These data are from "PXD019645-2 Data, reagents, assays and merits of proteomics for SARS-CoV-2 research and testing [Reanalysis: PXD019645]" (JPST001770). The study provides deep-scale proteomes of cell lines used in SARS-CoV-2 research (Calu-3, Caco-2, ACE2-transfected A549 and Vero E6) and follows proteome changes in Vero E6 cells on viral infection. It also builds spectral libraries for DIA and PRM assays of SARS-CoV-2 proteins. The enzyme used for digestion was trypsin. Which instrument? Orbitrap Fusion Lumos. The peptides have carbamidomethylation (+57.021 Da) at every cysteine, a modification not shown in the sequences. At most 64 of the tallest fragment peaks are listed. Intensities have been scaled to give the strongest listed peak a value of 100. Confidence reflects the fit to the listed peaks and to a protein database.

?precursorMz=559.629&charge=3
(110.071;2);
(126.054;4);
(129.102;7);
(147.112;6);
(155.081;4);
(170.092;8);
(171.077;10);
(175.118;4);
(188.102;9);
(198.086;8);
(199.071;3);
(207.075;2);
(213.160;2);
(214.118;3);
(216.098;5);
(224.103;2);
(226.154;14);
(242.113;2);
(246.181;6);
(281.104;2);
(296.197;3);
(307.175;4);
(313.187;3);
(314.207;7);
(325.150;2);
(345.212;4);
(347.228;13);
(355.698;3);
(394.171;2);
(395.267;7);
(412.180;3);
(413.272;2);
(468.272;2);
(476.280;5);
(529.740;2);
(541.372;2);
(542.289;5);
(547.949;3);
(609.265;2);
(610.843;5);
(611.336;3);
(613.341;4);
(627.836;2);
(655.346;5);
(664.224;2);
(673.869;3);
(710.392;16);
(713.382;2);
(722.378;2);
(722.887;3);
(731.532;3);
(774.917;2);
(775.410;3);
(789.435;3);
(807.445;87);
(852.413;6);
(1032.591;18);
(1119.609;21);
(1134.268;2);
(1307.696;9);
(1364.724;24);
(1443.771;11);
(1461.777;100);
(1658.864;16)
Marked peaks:
175.118,y1
476.280,y4
613.341,y5
307.175,y5(2+)
710.392,y6
355.698,y6(2+)
807.445,y7
468.272,y8(2+)
1032.591,y9
1119.609,y10
610.843,y11(2+)
1307.696,y12
1364.724,y13
1461.777,y14
774.917,y15(2+)
216.098,b2
789.435,y7-18
673.869,y13-18(2+)
1443.771,y14-18
722.378,y14-18(2+)
722.887,y14-17(2+)
198.086,b2-18
199.071,b2-17
852.413,b9-18
188.102,a2
155.081,internal PG
224.103,internal SPG-18
226.154,internal PK
242.113,internal SPG
313.187,internal SPK
110.071,imm(H)
Plausible peptides:
1) QSPGSTSPKPPHTLSR (99%)
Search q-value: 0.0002
Order taken from the database: T13-S15